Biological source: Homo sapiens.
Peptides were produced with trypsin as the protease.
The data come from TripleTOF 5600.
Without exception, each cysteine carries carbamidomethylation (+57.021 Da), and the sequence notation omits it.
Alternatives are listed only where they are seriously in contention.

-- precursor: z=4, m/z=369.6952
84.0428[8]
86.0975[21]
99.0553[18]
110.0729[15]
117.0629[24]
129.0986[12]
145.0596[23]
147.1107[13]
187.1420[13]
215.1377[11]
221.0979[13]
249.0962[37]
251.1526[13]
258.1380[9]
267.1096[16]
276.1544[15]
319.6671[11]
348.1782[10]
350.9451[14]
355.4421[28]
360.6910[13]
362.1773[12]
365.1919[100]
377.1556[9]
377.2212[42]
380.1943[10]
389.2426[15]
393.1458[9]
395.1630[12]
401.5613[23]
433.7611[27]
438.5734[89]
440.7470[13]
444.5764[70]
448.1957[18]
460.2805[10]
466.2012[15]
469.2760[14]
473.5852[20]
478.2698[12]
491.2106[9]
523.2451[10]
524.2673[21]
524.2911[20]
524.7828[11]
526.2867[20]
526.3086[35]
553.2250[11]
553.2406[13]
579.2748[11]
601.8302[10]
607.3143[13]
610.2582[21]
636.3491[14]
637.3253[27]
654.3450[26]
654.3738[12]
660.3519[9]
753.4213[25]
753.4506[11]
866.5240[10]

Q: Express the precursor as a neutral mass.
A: The m/z less the proton mass (1.00728), all multiplied by 4, is 1474.752 Da.

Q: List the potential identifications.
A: GSEHQAIVQHLEK, probability 99%

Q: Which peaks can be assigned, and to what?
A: 86.0975 = Imm-L/I, 110.0729 = Imm-H, 145.0596 = b2, 147.1107 = y1, 249.0962 = internal-EH-H2O, 251.1526 = internal-HL, 267.1096 = internal-EH, 276.1544 = y2, 355.4421 = y12(4+), 362.1773 = b7(2+), 365.1919 = precursor-H2O(4+), 377.2212 = y6(2+), 380.1943 = internal-HLE, 389.2426 = y3, 393.1458 = b4-H2O, 401.5613 = y10(3+), 433.7611 = y7(2+), 444.5764 = y11(3+), 460.2805 = y8-H2O(2+), 469.2760 = y8(2+), 473.5852 = y12(3+), 524.2911 = y9-H2O(2+), 524.7828 = y9-NH3(2+), 526.3086 = y4, 601.8302 = y10(2+), 610.2582 = b6, 636.3491 = y5-H2O, 637.3253 = y5-NH3, 654.3450 = y5, 753.4213 = y6, 866.5240 = y7